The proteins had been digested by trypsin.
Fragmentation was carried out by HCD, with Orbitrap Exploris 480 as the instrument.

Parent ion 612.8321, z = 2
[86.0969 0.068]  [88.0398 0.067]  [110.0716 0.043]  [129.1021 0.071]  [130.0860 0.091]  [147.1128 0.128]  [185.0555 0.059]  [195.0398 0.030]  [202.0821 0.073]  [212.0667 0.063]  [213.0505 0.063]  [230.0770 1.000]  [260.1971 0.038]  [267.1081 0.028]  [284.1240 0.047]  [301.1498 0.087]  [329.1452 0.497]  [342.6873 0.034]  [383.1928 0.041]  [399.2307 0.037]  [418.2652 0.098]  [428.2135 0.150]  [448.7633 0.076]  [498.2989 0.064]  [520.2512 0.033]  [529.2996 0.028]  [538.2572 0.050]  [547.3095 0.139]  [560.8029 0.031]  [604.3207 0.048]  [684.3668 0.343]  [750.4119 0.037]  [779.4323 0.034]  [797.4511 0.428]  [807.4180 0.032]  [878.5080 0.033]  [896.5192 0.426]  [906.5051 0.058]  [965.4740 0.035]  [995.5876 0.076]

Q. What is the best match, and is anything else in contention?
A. DNVVIHEGTLK, 99%

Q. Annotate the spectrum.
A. y1 = 147.1128 | y2 = 260.1971 | y4 = 418.2652 | y5 = 547.3095 | y6 = 684.3668 | y6++ = 342.6873 | y7 = 797.4511 | y7++ = 399.2307 | y8 = 896.5192 | y8++ = 448.7633 | y9 = 995.5876 | y9++ = 498.2989 | b2 = 230.0770 | b3 = 329.1452 | b4 = 428.2135 | b9 = 965.4740 | y1-H2O = 129.1021 | y1-NH3 = 130.0860 | y5-H2O = 529.2996 | y8-H2O = 878.5080 | b2-H2O = 212.0667 | b2-NH3 = 213.0505 | a1 = 88.0398 | a2 = 202.0821 | a3 = 301.1498 | precursor-NH3++ = 604.3207 | int. HE = 267.1081 | imm(L/I) = 86.0969 | imm(H) = 110.0716

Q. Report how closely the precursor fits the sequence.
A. The error is -1.1 ppm relative to the theoretical m/z of 612.8328.

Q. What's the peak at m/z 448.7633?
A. m/z 448.7633: y8++, the last 8 residues (VIHEGTLK), charge 2+.

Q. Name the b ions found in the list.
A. b2, b3, b4 and b9.